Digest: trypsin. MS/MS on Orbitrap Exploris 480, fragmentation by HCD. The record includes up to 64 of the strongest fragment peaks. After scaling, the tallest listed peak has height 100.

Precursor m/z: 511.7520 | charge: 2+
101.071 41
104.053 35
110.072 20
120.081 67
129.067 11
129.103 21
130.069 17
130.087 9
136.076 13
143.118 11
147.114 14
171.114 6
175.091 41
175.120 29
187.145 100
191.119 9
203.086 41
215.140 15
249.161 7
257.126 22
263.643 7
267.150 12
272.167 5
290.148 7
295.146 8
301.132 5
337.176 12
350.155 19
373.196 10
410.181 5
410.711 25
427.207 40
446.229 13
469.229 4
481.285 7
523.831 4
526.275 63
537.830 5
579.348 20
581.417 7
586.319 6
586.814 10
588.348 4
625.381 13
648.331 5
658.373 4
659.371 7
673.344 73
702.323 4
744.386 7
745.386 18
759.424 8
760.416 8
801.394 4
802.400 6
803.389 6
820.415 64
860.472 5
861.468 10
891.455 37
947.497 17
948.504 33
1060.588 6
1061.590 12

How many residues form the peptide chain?
8 residues.

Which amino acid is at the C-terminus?
Arginine [R].

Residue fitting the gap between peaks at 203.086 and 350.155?
The match is phenylalanine (F): gap 147.069, residue mass 147.068.

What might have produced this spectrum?
MAFFVHDR
Confidence: 99%

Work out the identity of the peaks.
175.12 y1, 290.15 y2, 427.21 y3, 526.28 y4, 263.64 y4++, 673.34 y5, 337.18 y5++, 820.42 y6, 410.71 y6++, 891.46 y7, 446.23 y7++, 203.09 b2, 350.16 b3, 410.18 y3-NH3, 802.40 y6-H2O, 803.39 y6-NH3, 175.09 a2, 267.15 internal FF-CO, 295.15 internal FF, 104.05 Imm-M, 110.07 Imm-H, 120.08 Imm-F
Another precursor seems to contribute: TLGAQISTTGHFAVK [z=3] - 147.11 y1, 215.14 b2, 658.37 y6, 759.42 y7, 860.47 y8, 947.50 y9, 1060.59 y10